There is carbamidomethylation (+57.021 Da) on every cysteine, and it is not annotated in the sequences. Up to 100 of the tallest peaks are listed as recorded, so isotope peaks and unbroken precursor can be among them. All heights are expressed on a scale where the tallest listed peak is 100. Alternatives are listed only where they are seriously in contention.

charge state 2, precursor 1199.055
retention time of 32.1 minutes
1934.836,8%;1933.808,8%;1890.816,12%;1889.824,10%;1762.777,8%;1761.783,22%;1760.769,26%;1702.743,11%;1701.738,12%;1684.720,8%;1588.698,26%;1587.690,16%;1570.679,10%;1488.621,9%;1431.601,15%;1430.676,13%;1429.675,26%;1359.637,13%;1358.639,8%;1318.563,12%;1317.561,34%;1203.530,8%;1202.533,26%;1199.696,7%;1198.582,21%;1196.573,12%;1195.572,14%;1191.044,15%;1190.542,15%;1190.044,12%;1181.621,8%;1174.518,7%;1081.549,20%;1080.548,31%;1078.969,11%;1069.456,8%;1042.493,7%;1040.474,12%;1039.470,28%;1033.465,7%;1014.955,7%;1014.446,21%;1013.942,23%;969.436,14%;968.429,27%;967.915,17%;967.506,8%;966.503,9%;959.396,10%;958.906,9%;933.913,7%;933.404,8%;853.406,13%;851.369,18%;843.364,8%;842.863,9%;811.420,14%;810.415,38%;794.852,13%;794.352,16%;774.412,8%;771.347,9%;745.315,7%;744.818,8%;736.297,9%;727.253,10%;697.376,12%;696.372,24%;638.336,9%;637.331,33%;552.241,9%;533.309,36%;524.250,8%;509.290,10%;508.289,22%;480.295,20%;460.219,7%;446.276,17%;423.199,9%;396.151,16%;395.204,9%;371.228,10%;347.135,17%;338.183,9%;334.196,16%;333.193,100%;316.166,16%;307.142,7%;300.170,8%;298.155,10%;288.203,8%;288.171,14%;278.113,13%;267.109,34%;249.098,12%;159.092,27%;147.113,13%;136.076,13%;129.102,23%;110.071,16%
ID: LKEHESEDAYDNGVNYSIWK, probability 99%
Modifications: none
Formula: C106H153N27O37
Matched intensity: 85%
Cleavages seen: 16 of 19
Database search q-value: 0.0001
Observed mass: 2396.095 Da
Residues whose order the peaks leave open: L1-E3, S6-E7
Fragment annotation: immonium H 110.071, y1-H2O 129.102, immonium Y 136.076, y1 147.113, immonium W 159.092, int(EH-H2O) 249.098, int(EH) 267.109, int(NY) 278.113, int(IW) 300.170, y2-NH3 316.166, y2 333.193, y2 isotope 334.196, b3 371.228, int(KEH) 395.204, int(EHE) 396.151, y3 446.276, a4 480.295, b4 508.289, b4 isotope 509.290, int(KEHE) 524.250, y4 533.309, b5 637.331, b5 isotope 638.336, y5 696.372, y5 isotope 697.376, b13-NH3^2+ 736.297, b13^2+ 744.818, b13^2+ isotope 745.315, b14^2+ 794.352, b14^2+ isotope 794.852, y6 810.415, y6 isotope 811.420, b15-NH3^2+ 842.863, b15-NH3^2+ isotope 843.364, b15^2+ 851.369, b7 853.406, y8 966.503, y8 isotope 967.506, b17-NH3^2+ 967.915, b8 968.429, b8 isotope 969.436, y17^2+ 1013.942, y17^2+ isotope 1014.446, y17^2+ 2nd isotope 1014.955, b9 1039.470, b9 isotope 1040.474, y18-H2O^2+ 1069.456, y9 1080.548, y9 isotope 1081.549, precursor-H2O^2+ 1190.044, precursor-H2O^2+ isotope 1190.542, precursor-H2O^2+ 2nd isotope 1191.044, y10 1195.572, y10 isotope 1196.573, b10 1202.533, b10 isotope 1203.530, b11 1317.561, b11 isotope 1318.563, y11 1358.639, y11 isotope 1359.637, y12 1429.675, y12 isotope 1430.676, b12 1431.601, b13 1488.621, b14-NH3 1570.679, b14 1587.690, b14 isotope 1588.698, b15-NH3 1684.720, b15 1701.738, b15 isotope 1702.743, y15 1760.769, y15 isotope 1761.783, y15 2nd isotope 1762.777, y16 1889.824, y16 isotope 1890.816, b17-H2O 1933.808

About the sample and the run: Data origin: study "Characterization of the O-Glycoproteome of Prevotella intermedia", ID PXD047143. The sample originates from Prevotella intermedia ATCC 25611 = DSM 20706. Cells lysed and fractionated; SDS-PAGE into 12 gel segments, in-gel trypsin digestion; Dionex UHPLC with Orbitrap Fusion Lumos, FAIMS, HCD/CID/ETD/EThcD. Recorded for this sample: strain: ATCC 25611. Digested with trypsin. The mass spectrometer used for acquisition was Orbitrap Fusion Lumos.